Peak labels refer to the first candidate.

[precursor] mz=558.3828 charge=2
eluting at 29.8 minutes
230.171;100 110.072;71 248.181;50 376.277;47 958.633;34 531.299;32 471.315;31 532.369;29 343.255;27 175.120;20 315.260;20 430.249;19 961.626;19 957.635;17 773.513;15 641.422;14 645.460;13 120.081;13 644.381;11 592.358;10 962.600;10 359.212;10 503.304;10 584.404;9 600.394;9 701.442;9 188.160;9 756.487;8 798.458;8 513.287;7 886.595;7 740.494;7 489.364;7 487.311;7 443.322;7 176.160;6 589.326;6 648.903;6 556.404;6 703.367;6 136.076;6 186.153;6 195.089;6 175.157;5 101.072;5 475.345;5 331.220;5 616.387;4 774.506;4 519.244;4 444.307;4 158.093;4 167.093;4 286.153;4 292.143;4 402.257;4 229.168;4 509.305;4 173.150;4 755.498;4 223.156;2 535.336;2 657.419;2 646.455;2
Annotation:
* 230.171 = tag ion
* 315.260 = a1
* 343.255 = b1
* 376.277 = y1
* 443.322 = a3
* 471.315 = b3
* 475.345 = y2
* 532.369 = y3
* 556.404 = a4
* 584.404 = b4
* 641.422 = b5
* 645.460 = y4
* 740.494 = b6
* 756.487 = y6-NH3
* 773.513 = y6
Interpretation: [+229.1629]-IGALGVK[+229.1629]
Est. probability: 0.98
Formula: C46[13C]8H96N10[15N]2O12
Precursor error: +2.8 ppm
Intensity explained: 40%
Bonds covered: 5 of 6
From protein: Uncharacterized protein KIAA1755 (KIAA1755, Q5JYT7)
Observed mass: 1114.751 Da
Order not fixed by the main ion series: G2-A3

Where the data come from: Organism(s): Homo sapiens. Conditions of this sample: run type: fraction series; material: synovial tissue; mixed groups: rheumatoid arthritis pools and osteoarthritis pools; extract: high pH reversed-phase peptide fraction. Proteins were subjected to digestion with trypsin. The mass spectrometer used was Q Exactive, with HCD as the fragmentation method.